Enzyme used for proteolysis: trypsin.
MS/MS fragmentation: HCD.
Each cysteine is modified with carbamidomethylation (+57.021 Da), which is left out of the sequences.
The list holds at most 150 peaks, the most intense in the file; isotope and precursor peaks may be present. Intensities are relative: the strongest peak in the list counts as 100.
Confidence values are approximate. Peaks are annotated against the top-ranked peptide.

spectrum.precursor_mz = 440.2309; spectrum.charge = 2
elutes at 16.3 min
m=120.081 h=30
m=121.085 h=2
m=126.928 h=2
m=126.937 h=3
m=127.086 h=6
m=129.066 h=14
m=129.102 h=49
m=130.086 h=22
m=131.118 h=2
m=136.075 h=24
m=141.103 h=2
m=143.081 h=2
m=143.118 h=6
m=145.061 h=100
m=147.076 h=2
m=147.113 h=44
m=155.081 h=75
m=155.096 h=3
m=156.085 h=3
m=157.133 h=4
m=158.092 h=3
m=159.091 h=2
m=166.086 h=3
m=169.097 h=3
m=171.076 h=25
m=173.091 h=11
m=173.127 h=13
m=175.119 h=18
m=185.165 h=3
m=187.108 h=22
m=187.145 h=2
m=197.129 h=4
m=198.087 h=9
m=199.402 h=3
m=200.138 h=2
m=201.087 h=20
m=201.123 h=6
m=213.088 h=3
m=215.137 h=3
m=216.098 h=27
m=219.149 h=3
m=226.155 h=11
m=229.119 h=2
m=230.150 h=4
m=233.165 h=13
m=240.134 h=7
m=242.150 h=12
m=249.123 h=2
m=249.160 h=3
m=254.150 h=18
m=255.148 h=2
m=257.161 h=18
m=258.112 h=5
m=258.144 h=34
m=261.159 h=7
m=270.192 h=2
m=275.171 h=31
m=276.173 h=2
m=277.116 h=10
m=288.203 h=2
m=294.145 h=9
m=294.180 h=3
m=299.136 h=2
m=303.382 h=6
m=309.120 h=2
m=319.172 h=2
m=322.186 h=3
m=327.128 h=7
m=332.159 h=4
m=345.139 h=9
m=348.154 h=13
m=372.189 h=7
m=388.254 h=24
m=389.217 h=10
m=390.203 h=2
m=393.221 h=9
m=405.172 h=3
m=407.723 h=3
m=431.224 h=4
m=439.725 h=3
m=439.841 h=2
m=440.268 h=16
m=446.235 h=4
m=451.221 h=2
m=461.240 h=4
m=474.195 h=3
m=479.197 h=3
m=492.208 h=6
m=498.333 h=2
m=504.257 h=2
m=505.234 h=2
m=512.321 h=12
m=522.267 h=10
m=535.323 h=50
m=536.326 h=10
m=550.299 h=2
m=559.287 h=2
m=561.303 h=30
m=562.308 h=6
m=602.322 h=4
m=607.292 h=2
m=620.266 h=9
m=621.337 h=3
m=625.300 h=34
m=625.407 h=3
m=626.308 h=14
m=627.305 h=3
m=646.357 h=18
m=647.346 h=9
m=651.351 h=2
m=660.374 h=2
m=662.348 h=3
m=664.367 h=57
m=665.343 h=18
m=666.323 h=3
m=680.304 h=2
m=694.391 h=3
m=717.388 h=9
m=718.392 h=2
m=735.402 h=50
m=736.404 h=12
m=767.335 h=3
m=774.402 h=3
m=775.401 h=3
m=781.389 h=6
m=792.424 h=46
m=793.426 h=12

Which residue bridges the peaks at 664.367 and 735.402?
Subtraction gives 71.035, which matches the residue mass of alanine (A) (71.037).

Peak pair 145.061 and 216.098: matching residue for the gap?
Observed difference: 71.037. Matching residue: alanine (A). Residue mass: 71.037.

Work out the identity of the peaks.
147.11 [y1 +K] | 275.17 [y2 +Q] | 388.25 [y3 +L] | 535.32 [y4 +F] | 664.37 [y5 +E] | 735.40 [y6 +A] | 792.42 [y7 +G] | 145.06 [b2 +SG] | 216.10 [b3 +A] | 345.14 [b4 +E] | 492.21 [b5 +F] | 129.10 [y1-H2O] | 130.09 [y1-NH3] | 257.16 [y2-H2O] | 258.14 [y2-NH3] | 646.36 [y5-H2O] | 717.39 [y6-H2O] | 775.40 [y7-NH3] | 198.09 [b3-H2O] | 327.13 [b4-H2O] | 474.20 [b5-H2O] | 431.22 [parent-H2O 2+] | 129.07 [internal-GA] | 173.09 [internal-AE-CO] | 201.09 [internal-AE] | 233.17 [internal-FL-CO] | 242.15 [internal-LQ] | 249.12 [internal-EF-CO] | 261.16 [internal-FL] | 277.12 [internal-EF] | 348.15 [internal-AEF] | 372.19 [internal-EFL-H2O] | 389.22 [internal-FLQ] | 390.20 [internal-EFL] | 461.24 [internal-AEFL] | 120.08 [imm F] | 121.09 [imm F isotope] | 276.17 [y2 isotope] | 536.33 [y4 isotope] | 718.39 [y6-H2O isotope] | 736.40 [y6 isotope] | 793.43 [y7 isotope]

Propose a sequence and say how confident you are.
SGAEFLQK
Confidence in the match: 99%